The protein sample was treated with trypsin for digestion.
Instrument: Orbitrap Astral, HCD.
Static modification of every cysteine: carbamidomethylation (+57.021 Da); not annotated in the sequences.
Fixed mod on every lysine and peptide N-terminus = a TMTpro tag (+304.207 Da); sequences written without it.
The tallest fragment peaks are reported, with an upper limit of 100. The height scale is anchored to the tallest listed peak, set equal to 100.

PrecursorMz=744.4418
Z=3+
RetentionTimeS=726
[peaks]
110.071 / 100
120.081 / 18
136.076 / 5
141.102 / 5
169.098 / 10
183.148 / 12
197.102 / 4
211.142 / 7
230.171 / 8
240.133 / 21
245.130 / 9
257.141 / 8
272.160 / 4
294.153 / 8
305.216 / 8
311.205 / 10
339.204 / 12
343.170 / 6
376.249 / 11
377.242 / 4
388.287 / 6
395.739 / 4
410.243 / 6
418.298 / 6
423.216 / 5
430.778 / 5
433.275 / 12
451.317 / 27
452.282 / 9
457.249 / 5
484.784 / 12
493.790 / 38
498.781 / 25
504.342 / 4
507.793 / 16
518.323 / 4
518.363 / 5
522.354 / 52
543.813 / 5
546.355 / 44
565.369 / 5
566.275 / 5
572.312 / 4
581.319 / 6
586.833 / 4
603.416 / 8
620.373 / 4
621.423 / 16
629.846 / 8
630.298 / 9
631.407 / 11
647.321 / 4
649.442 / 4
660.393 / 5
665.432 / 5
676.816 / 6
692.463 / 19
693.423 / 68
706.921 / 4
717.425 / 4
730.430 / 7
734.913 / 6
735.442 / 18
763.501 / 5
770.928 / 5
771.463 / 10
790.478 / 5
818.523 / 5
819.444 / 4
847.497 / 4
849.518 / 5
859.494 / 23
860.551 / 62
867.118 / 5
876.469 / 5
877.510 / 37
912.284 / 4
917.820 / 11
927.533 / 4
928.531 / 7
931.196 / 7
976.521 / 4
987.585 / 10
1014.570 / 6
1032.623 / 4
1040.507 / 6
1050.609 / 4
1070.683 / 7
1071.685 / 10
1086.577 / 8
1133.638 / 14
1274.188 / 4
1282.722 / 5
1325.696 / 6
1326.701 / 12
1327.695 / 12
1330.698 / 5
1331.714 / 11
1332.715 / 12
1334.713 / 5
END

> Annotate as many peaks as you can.
| m/z | ion |
|---|---|
| 451.32 | y1+ |
| 522.35 | y2+ |
| 621.42 | y3+ |
| 692.46 | y4+ |
| 763.50 | y5+ |
| 860.55 | y6+ |
| 430.78 | y6++ |
| 1070.68 | y8+ |
| 928.53 | y15++ |
| 376.25 | b1+ |
| 433.28 | b2+ |
| 546.36 | b3+ |
| 693.42 | b4+ |
| 790.48 | b5+ |
| 877.51 | b6+ |
| 1014.57 | b7+ |
| 507.79 | b7++ |
| 581.32 | b8++ |
| 629.85 | b9++ |
| 734.91 | b11++ |
| 504.34 | y2-H2O+ |
| 603.42 | y3-H2O+ |
| 859.49 | b6-H2O+ |
| 498.78 | b7-H2O++ |
| 572.31 | b8-H2O++ |
| 518.36 | a3+ |
| 665.43 | a4+ |
| 849.52 | a6+ |
| 141.10 | internal PA-CO |
| 169.10 | internal PA |
| 183.15 | internal PL-CO |
| 211.14 | internal PL |
| 240.13 | internal PAA |
| 339.20 | internal PAAV |
| 110.07 | Imm-H |
| 120.08 | Imm-F |
| 305.22 | intact tag |

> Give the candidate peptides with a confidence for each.
1. AGIFPSHFPLPAAVAK - very high, 99%